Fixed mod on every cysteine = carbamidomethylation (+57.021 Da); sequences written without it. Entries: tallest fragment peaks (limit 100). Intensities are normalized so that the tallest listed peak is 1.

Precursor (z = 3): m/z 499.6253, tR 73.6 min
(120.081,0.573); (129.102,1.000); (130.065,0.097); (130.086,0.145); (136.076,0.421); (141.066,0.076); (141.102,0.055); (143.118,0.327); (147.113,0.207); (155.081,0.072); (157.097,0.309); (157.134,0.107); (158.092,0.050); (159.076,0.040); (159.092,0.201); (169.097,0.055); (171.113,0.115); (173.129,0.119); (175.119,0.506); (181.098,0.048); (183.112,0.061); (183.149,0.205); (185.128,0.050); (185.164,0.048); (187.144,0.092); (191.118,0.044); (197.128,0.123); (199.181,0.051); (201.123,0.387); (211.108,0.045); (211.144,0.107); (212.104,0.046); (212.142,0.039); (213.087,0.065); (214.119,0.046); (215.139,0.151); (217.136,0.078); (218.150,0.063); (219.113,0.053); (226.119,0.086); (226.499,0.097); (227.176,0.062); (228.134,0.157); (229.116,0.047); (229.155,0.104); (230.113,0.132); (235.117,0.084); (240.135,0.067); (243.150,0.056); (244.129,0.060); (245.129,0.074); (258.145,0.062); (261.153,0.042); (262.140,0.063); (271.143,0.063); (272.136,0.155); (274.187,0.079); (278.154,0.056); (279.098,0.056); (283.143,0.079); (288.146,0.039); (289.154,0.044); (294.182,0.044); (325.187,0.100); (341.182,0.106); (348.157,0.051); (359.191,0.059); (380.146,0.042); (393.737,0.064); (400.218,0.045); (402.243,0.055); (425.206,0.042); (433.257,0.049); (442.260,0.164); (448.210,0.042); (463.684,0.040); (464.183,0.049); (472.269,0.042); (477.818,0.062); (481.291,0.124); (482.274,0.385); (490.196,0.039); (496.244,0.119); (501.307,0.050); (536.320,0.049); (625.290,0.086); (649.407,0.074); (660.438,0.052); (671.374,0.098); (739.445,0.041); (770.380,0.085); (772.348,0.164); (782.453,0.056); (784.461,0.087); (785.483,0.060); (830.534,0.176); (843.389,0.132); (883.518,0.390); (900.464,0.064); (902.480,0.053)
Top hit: GVGSITVPHLYVVR
Chance of being right: 99%
Other possibilities: -
Mods: none | Molecular formula: C69H113N19O18 | Calculated mass: 1495.8511 Da | Precursor error: +2.0 ppm | Cleavages seen: 8 of 13 | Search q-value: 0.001 | Neutral mass: 1495.854 Da
Peak labels:
* 129.102 = a2+
* 136.076 = imm. Y
* 157.097 = b2+
* 158.092 = y1-NH3+
* 175.119 = y1+
* 214.119 = b3+
* 226.119 = int VGS-H2O
* 240.135 = int GSI-H2O
* 244.129 = int VGS
* 258.145 = int GSI
* 274.187 = y2+
* 283.143 = b4-H2O+
* 359.191 = int GSIT
* 393.737 = y6++
* 442.260 = y7++
* 472.269 = b10-H2O++
* 536.320 = y4+
* 649.407 = y5+
* 883.518 = y7+

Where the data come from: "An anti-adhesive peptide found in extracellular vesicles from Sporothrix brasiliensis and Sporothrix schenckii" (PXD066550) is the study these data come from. The sample under study is from Sporothrix sp. Digestion: trypsin. The instrument in this experiment was Orbitrap Exploris 480; ions were fragmented by HCD.